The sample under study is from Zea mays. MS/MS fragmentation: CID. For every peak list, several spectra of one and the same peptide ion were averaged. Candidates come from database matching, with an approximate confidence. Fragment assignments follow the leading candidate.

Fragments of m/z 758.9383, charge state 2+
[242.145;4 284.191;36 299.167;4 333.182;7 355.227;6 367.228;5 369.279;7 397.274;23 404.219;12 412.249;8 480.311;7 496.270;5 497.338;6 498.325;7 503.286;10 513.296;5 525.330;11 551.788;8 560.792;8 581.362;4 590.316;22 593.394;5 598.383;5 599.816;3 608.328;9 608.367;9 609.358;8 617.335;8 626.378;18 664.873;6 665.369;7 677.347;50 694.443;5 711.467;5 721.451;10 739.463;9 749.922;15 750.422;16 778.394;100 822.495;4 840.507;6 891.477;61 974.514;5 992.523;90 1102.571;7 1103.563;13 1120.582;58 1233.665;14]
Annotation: 333.182 -> y3+ +SAR | 404.219 -> y4+ +A | 503.286 -> y5+ +V | 590.316 -> y6+ +S | 677.347 -> y7+ +S | 778.394 -> y8+ +T | 891.477 -> y9+ +L | 992.523 -> y10+ +T | 1120.582 -> y11+ +Q | 560.792 -> y11++ | 1233.665 -> y12+ +L | 617.335 -> y12++ | 284.191 -> b3+ +GLL | 397.274 -> b4+ +L | 525.330 -> b5+ +Q | 626.378 -> b6+ +T | 739.463 -> b7+ +L | 840.507 -> b8+ +T | 974.514 -> y10-H2O+ | 1102.571 -> y11-H2O+ | 1103.563 -> y11-NH3+ | 551.788 -> y11-H2O++ | 608.328 -> y12-H2O++ | 664.873 -> y13-H2O++ | 665.369 -> y13-NH3++ | 608.367 -> b6-H2O+ | 609.358 -> b6-NH3+ | 721.451 -> b7-H2O+ | 822.495 -> b8-H2O+ | 369.279 -> a4+ | 497.338 -> a5+ | 598.383 -> a6+ | 711.467 -> a7+ | 749.922 -> precursor-H2O++ | 750.422 -> precursor-NH3++ | 242.145 -> int LQ | 355.227 -> int LLQ
Candidates:
#1 GLLLQTLTSSVASAR [99%]
Modifications: none
Formula: C65H117N19O22
Theoretical neutral mass: 1515.8621 Da
Intensity explained: 92%
Bonds covered: 10 of 14